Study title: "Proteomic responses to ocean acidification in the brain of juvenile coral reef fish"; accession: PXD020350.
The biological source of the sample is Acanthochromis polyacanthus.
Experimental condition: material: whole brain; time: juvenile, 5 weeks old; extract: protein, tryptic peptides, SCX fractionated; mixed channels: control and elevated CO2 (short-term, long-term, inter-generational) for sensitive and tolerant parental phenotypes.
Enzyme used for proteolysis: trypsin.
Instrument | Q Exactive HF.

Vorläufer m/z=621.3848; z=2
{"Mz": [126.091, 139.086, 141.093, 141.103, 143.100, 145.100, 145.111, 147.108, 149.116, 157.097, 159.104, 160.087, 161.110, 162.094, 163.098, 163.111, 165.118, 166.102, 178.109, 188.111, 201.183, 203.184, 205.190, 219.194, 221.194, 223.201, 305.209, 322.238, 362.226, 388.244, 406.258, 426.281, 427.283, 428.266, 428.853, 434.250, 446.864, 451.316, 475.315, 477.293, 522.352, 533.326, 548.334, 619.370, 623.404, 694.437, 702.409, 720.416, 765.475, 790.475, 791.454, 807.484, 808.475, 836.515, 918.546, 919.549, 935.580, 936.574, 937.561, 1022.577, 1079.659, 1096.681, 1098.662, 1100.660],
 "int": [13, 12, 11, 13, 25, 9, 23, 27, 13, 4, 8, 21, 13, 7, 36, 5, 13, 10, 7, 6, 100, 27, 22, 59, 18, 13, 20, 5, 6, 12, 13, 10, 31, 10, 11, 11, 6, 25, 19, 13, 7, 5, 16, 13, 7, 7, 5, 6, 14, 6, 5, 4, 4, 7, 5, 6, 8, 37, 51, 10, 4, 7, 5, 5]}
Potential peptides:
- [+304.2054]-TAAATAK[+304.2054]: 90%
Modifications: an iTRAQ 8-plex tag on the N-terminus and an iTRAQ 8-plex tag on K7 | Formula: C40[13C]14H96N14[15N]2O16 | Bond coverage: 6 of 6 | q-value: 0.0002 | Organism: Acanthochromis polyacanthus | Stretches of unproven order: none
Annotation: 305.21 [whole tag] | 406.26 [b1] | 451.32 [y1] | 477.29 [b2] | 522.35 [y2] | 548.33 [b3] | 619.37 [b4] | 623.40 [y3] | 694.44 [y4] | 702.41 [b5-H2O] | 720.42 [b5] | 765.48 [y5] | 791.45 [b6] | 836.52 [y6]